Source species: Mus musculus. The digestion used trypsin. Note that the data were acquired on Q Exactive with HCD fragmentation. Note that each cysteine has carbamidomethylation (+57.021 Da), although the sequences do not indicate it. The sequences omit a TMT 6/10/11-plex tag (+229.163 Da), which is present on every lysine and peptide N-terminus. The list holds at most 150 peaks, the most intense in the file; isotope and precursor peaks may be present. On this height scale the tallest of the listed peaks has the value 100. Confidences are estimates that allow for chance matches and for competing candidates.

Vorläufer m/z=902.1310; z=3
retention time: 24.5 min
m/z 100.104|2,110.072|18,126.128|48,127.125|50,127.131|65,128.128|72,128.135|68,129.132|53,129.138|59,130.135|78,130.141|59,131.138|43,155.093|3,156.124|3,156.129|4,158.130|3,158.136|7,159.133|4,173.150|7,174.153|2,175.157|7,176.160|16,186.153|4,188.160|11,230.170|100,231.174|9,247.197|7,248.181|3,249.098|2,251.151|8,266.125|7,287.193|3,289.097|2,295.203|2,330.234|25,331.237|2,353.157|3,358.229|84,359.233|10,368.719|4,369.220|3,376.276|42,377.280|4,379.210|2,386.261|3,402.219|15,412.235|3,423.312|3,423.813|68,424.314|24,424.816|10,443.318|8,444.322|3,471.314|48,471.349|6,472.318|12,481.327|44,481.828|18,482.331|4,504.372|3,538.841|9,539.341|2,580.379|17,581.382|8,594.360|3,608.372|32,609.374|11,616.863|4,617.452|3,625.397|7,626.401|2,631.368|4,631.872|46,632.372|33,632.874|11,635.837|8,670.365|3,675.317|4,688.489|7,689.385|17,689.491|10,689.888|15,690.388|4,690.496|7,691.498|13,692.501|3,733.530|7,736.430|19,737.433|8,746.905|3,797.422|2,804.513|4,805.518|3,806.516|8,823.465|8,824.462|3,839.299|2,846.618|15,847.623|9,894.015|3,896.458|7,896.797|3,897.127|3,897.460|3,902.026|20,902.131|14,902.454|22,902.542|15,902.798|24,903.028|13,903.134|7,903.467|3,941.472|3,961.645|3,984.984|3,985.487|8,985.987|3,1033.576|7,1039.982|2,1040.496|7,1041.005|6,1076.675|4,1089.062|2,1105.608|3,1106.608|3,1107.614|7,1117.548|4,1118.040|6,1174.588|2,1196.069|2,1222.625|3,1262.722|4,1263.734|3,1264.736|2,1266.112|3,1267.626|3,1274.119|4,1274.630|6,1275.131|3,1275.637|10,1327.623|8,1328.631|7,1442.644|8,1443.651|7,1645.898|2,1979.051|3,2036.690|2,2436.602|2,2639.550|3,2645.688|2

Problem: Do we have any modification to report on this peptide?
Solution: Nope.

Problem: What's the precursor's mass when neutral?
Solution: First m/z − 1.00728, then × 3: 2703.371 Da.

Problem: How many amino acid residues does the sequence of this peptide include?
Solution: It has 17 residues.

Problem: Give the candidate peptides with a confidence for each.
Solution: QLHQSCQTDDGEDDLKK - very high

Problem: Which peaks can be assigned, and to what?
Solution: H immonium (110.07) | tag reporter (126.13) | tag reporter (127.13) | tag reporter (127.13) | tag reporter (128.13) | tag reporter (128.14) | tag reporter (129.13) | tag reporter (129.14) | tag reporter (130.14) | tag reporter (130.14) | tag reporter (131.14) | intact tag (230.17) | intact tag isotope (231.17) | internal-LH (251.15) | internal-HQ (266.13) | internal-CQ (289.10) | a1 (330.23) | a1 isotope (331.24) | internal-HQS (353.16) | b1 (358.23) | b1 isotope (359.23) | b4^2+ (368.72) | b4^2+ isotope (369.22) | y1 (376.28) | y1 isotope (377.28) | internal-LHQ (379.21) | b5^2+ (412.24) | y3^2+ (423.81) | y3^2+ isotope (424.31) | y3^2+ 2nd isotope (424.82) | a2 (443.32) | a2 isotope (444.32) | b2 (471.31) | internal-LK (471.35) | b2 isotope (472.32) | y4^2+ (481.33) | y4^2+ isotope (481.83) | y4^2+ 2nd isotope (482.33) | y5^2+ (538.84) | y5^2+ isotope (539.34) | a3 (580.38) | a3 isotope (581.38) | y6-H2O^2+ (594.36) | b3 (608.37) | b3 isotope (609.37) | y7^2+ (631.87) | y7^2+ isotope (632.37) | y7^2+ 2nd isotope (632.87) | y8^2+ (689.39) | y8^2+ isotope (689.89) | y8^2+ 2nd isotope (690.39) | y2 (733.53) | b4 (736.43) | b4 isotope (737.43) | y9^2+ (746.91) | y10^2+ (797.42) | b5 (823.47) | b5 isotope (824.46) | y3 (846.62) | y3 isotope (847.62) | precursor-NH3^3+ (896.46) | precursor-NH3^3+ isotope (896.80) | precursor-NH3^3+ 2nd isotope (897.13) | precursor-NH3^3+ 3rd isotope (897.46) | precursor^3+ (902.13) | y12^2+ (941.47) | y4 (961.65) | y13^2+ (984.98) | y13^2+ isotope (985.49) | y13^2+ 2nd isotope (985.99) | y14-NH3^2+ (1040.50) | y14-NH3^2+ isotope (1041.01) | y5 (1076.68) | y15^2+ (1117.55) | y15^2+ isotope (1118.04) | b9 (1327.62) | b9 isotope (1328.63) | b10 (1442.64) | b10 isotope (1443.65)

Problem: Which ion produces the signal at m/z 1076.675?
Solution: Ion y5 is the peak at m/z 1076.675: the last 5 residues (DDLKK), charge 1+.

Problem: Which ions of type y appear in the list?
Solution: y1, y2, y3, y4, y5, y7, y8, y9, y10, y12, y13 and y15.